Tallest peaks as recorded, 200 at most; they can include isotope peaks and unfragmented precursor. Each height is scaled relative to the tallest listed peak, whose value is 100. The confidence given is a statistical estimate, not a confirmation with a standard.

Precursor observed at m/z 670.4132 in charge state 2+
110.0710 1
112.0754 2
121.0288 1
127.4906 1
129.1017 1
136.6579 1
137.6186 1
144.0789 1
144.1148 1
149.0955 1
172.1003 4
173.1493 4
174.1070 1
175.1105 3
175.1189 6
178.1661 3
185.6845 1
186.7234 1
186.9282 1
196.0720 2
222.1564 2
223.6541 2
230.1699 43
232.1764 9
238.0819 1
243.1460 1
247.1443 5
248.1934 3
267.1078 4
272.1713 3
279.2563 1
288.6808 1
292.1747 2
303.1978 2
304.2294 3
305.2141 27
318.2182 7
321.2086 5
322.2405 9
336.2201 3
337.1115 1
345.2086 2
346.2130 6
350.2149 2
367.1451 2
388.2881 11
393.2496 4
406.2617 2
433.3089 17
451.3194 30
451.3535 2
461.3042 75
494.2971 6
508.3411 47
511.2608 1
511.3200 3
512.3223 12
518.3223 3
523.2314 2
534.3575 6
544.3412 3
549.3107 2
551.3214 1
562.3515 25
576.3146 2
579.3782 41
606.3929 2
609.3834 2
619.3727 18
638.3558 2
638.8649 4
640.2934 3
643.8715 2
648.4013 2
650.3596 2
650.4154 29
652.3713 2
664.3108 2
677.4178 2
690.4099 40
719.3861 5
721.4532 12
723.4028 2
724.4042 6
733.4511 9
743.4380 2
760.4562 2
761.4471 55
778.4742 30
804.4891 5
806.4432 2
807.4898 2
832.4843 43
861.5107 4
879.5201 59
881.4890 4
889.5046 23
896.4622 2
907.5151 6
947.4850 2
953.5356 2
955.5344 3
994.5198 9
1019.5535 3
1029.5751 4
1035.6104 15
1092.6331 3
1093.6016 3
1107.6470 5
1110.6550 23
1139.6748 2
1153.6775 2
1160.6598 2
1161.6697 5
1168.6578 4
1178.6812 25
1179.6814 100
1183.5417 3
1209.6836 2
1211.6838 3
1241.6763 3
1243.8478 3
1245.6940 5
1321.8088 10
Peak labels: y(1) 451.32, y(2) 579.38, y(3) 650.42, y(4) 721.45, y(6) 907.52, b(3) 619.37, b(4) 690.41, b(5) 761.45, b(6) 889.50, y(1)-H2O 433.31, y(2)-NH3 562.35, y(5)-H2O 832.48, b(5)-H2O 743.44, a(5) 733.45, a(6) 861.51, cleaved tag 305.21
Best candidate: K(+304.21)GEAAQK(+304.21), 0.35; K(+304.21)EGAAQK(+304.21), 0.10; (+304.21)-KGEAAQK(+304.21), 0.05

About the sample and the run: Biological source: Mus musculus. Experimental condition: strain: C57BL/6J; genotype: wild type; mixed in run: ages 6, 15, 24 and 30 months. Digestion enzyme: trypsin. The experiment used Orbitrap Fusion Lumos as its mass spectrometer.